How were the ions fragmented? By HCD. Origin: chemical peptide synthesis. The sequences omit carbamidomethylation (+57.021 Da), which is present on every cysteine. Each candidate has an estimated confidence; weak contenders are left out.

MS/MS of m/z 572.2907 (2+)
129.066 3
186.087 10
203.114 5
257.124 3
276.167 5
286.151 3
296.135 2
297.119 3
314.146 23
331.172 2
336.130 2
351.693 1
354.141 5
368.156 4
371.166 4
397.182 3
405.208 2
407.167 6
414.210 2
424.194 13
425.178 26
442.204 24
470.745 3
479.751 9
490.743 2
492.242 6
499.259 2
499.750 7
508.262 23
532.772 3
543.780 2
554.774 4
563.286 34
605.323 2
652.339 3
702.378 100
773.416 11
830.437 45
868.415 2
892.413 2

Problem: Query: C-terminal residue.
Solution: Arginine (R)

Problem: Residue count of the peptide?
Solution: 12 amino acid residues.

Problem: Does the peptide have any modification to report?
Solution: No, nothing to report.

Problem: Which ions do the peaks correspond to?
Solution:
ion	m/z
y2	276.167
y3	405.208
y4	492.242
y5	605.323
y6	702.378
y6 2+	351.693
y7	773.416
y8	830.437
y9 2+	479.751
y10 2+	508.262
y11 2+	543.780
b2	129.066
b3	186.087
b4	314.146
b5	371.166
b6	442.204
b8	652.339
b10	868.415
y9-H2O 2+	470.745
y10-H2O 2+	499.259
y10-NH3 2+	499.750
b4-H2O	296.135
b4-NH3	297.119
b5-NH3	354.141
b6-H2O	424.194
b6-NH3	425.178
a4	286.151
a6	414.210
parent-H2O 2+	563.286
internal AGQ	257.124

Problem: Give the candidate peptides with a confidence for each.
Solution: GAGQGAPLSETR
Reliability: 0.99
Could also be: none

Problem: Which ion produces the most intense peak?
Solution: The peak at m/z 702.378 belongs to y6, i.e. the last 6 residues (PLSETR), charge 1+.

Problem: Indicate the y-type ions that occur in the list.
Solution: y2, y3, y4, y5, y6, y7, y8, y9, y10 and y11.